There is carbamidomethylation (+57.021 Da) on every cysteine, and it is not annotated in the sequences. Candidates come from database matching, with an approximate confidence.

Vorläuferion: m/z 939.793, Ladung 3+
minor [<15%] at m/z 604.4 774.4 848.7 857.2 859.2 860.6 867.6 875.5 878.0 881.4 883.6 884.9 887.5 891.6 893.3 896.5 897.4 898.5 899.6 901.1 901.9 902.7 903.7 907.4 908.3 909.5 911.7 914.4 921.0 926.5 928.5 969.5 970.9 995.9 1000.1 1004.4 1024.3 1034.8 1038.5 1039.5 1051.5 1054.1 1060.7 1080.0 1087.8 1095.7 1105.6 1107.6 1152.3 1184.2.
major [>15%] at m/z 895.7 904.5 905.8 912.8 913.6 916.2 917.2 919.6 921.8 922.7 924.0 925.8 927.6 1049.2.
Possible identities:
1. SDAVAAIAASVAANDM[Oxidation]TGFYTAVGTWLK (very likely, 90%)
Mods: oxidation on M16
Monoisotopic mass: 2816.3691 Da
Explained intensity: 20%
Cleavages seen: 7 of 27
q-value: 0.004
Protein match: Uncharacterized protein (CHLRE_10g463370v5, A0A2K3DC16)
Residues: 112-139
Labelled peaks:
| m/z | ion |
|---|---|
| 604.4 | y5 |
| 774.4 | y7 |
| 860.6 | y15^2+ |
| 875.5 | y8 |
| 922.7 | y17-H2O^2+ |
| 1038.5 | y9 |
| 1095.7 | y21^2+ |
| 1107.6 | b23^2+ |
| 1152.3 | y22^2+ |

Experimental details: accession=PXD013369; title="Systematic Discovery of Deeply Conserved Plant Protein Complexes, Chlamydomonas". In terms of species, the sample is from Chlamydomonas reinhardtii. The peptides result from digestion with trypsin. MS2 resolution: low (0.5 m/z tolerance).